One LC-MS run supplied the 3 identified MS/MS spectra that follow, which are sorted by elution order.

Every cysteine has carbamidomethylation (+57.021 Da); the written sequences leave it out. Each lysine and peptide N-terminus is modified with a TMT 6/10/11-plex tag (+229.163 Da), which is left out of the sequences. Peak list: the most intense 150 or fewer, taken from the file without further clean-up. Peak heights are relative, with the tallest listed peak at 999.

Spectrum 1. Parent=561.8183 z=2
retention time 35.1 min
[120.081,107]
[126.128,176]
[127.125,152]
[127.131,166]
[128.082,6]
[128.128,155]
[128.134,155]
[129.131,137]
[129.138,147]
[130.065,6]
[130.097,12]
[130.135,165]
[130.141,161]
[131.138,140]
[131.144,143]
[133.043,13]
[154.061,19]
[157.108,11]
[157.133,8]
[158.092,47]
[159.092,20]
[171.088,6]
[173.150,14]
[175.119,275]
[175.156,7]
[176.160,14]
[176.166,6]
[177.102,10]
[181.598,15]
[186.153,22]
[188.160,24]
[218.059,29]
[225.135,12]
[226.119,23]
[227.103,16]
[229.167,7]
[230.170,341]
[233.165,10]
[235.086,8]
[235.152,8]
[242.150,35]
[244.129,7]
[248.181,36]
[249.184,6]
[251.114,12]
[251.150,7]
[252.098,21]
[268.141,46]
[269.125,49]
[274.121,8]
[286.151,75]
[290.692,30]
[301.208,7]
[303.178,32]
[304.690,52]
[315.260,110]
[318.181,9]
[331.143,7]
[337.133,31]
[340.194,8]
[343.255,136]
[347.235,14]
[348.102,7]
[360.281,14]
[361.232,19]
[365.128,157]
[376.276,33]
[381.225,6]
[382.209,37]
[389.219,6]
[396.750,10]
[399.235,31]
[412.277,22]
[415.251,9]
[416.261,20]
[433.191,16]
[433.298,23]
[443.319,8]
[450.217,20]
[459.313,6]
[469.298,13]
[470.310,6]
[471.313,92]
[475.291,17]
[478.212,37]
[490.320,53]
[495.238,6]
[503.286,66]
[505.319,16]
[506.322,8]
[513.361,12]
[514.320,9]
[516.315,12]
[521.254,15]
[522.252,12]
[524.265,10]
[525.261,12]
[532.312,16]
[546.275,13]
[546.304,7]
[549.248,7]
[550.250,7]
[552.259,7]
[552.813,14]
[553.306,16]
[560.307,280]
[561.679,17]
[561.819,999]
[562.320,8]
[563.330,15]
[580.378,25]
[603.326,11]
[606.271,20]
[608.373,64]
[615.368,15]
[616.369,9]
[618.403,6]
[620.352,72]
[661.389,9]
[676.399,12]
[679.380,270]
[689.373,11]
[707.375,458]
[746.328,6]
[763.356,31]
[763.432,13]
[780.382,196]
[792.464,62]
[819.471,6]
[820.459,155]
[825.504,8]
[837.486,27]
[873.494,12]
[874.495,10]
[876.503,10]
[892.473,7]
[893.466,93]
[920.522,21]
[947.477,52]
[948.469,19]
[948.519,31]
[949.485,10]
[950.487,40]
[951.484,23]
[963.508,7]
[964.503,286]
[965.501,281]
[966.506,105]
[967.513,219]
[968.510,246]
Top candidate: ICGFLQR
Est. probability: 90%
Backbone bonds with an ion: 5 of 6
Observed mass: 1121.622 Da
Annotation: p²⁺ 561.819, b4 707.375, tag ion 230.170, y1 175.119, a4 679.380, y6 780.382, reporter ion 126.128, reporter ion 127.131, reporter ion 130.135, reporter ion 130.141, internal-CGF 365.128, b5 820.459, reporter ion 128.128, reporter ion 128.134, reporter ion 127.125, reporter ion 129.138, reporter ion 131.144, reporter ion 131.138, reporter ion 129.131, b1 343.255, a1 315.260, imm F 120.081, y2-NH3 286.151, y5 620.352, b2 503.286, a5 792.464, y1-NH3 158.092, internal-CGFL 478.212, y2 303.178, b6 948.519, y6-NH3 763.356, y3-NH3 399.235, a6 920.522, y3 416.261, a2 475.291, p-NH3²⁺ 553.306, a3 532.312, p-H2O²⁺ 552.813, imm C(cam) 133.043, y1-H2O 157.108, y5-NH3 603.326, internal-GFL 318.181, p²⁺ M+1 562.320, y4-NH3 546.304, internal-FLQ 389.219

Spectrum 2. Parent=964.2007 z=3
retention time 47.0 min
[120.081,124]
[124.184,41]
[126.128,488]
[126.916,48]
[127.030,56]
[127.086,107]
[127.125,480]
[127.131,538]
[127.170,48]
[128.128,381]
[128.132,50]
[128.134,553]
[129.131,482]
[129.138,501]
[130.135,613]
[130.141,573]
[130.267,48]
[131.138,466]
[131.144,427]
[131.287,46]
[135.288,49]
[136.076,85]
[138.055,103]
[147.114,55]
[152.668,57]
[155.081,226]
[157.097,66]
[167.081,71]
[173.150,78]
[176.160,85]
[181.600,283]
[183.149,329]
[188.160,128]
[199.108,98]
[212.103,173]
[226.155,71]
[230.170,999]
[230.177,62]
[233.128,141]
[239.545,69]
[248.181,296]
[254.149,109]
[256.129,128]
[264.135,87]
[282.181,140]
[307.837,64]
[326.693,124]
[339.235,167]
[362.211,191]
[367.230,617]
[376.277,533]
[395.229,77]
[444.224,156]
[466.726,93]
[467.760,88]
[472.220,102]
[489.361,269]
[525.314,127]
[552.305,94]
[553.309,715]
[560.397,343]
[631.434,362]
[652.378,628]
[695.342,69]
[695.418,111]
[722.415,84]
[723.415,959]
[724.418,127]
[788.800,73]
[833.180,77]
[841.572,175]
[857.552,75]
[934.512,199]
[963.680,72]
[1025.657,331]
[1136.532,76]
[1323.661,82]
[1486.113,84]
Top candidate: HWVAPGGPYSTETPGVPSPIAALK
Est. probability: 90%
Backbone bonds with an ion: 11 of 23
Observed mass: 2889.580 Da
Annotation: tag ion 230.170, b4 723.415, b2 553.309, b3 652.378, b1 367.230, reporter ion 130.135, reporter ion 130.141, reporter ion 128.134, reporter ion 127.131, y1 376.277, reporter ion 129.138, reporter ion 126.128, reporter ion 129.131, reporter ion 127.125, reporter ion 131.138, reporter ion 131.144, reporter ion 128.128, y4 631.434, y3 560.397, y8 1025.657, y2 489.361, internal-PG 155.081, b7 934.512, b4²⁺ 362.211, y6 841.572, internal-PGG 212.103, a1 339.235, internal-PIA 282.181, internal-TPG 256.129, a2 525.314, b4 M+1 724.418, b3²⁺ 326.693, a4 695.418, internal-PGV 254.149, internal-PG-CO 127.086, internal-PGGPY 472.220, internal-TP 199.108, b7²⁺ 467.760, imm Y 136.076, internal-PSPI 395.229, internal-GV 157.097, reporter ion 128.132

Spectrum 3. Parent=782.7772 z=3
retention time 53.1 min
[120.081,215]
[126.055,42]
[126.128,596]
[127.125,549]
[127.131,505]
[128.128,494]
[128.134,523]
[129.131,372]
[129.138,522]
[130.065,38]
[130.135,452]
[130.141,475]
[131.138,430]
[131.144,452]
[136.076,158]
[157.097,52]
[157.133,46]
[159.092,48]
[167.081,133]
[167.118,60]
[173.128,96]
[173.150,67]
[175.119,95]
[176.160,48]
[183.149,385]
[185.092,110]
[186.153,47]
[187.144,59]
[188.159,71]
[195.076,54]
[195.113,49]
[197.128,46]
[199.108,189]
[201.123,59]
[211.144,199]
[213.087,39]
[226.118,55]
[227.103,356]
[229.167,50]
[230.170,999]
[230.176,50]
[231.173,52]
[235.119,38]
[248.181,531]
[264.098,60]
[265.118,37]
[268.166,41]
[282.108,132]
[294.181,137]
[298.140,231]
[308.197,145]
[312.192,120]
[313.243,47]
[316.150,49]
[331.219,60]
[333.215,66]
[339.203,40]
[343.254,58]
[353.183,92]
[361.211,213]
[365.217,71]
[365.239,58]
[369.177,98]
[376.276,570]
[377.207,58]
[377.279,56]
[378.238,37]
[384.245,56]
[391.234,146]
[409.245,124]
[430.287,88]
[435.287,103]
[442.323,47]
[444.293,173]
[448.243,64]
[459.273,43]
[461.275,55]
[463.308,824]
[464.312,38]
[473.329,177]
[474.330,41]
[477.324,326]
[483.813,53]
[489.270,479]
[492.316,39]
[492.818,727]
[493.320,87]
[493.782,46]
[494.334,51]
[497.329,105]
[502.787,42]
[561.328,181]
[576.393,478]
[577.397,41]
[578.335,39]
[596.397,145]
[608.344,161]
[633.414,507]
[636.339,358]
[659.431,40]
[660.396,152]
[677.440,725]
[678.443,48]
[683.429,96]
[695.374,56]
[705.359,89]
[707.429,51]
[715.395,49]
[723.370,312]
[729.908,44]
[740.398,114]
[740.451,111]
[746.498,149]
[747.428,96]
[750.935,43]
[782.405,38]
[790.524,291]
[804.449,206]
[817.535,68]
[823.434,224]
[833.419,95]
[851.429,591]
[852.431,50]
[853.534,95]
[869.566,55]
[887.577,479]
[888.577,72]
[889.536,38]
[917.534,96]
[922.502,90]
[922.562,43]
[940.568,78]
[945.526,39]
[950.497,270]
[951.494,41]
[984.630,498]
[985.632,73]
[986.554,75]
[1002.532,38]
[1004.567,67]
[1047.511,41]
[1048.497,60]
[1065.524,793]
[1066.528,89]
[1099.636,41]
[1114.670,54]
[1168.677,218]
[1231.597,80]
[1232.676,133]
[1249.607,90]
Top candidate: MQFSQVDPSLPPLTISK
Est. probability: 99%
Backbone bonds with an ion: 15 of 16
Observed mass: 2345.310 Da
Annotation: tag ion 230.170, y2 463.308, b7 1065.524, y7²⁺ 492.818, y4 677.440, reporter ion 126.128, b5 851.429, y1 376.276, reporter ion 127.125, reporter ion 128.134, reporter ion 129.138, reporter ion 127.131, y7 984.630, reporter ion 128.128, y6 887.577, b2 489.270, y3 576.393, reporter ion 130.141, reporter ion 131.144, reporter ion 130.135, reporter ion 131.138, internal-LP-CO 183.149, reporter ion 129.131, b3 636.339, b4 723.370, y5 790.524, b6 950.497, a5 823.434, imm F 120.081, b1 361.211, internal-LP 211.144, y6²⁺ 444.293, a3 608.344, internal-LPP 308.197, internal-PLT-H2O 294.181, internal-PS-H2O 167.081, internal-PPLT 409.245, internal-PLT 312.192, internal-PS 185.092, y6-H2O²⁺ 435.287, internal-SL-CO 173.128, b5-H2O 833.419, a6 922.502, b9 1249.607, b4-H2O 705.359, b7 M+1 1066.528, y7²⁺ M+1 493.320, b9-H2O 1231.597, y7 M+1 985.632, y6 M+1 888.577, a1 333.215, b7-NH3 1048.497, internal-PP-CO 167.118, internal-SL 201.123, a4 695.374, y1 M+1 377.279, a2 461.275, y6-H2O 869.566, y7-H2O²⁺ 483.813, tag ion M+1 231.173, internal-PS-CO 157.097, b5 M+1 852.431, internal-PP 195.113, y4 M+1 678.443, b6 M+1 951.494, y3 M+1 577.397, b7-H2O 1047.511, y4-H2O 659.431, internal-DP 213.087, y2 M+1 464.312

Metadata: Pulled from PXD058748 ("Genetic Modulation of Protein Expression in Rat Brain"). Sample from Rattus norvegicus. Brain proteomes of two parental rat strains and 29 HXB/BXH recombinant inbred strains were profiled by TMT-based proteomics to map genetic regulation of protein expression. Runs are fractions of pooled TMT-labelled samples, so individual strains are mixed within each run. The sample: material: whole brain. Proteolysis was carried out with trypsin. Mass spectrometer Orbitrap Fusion, fragmentation HCD.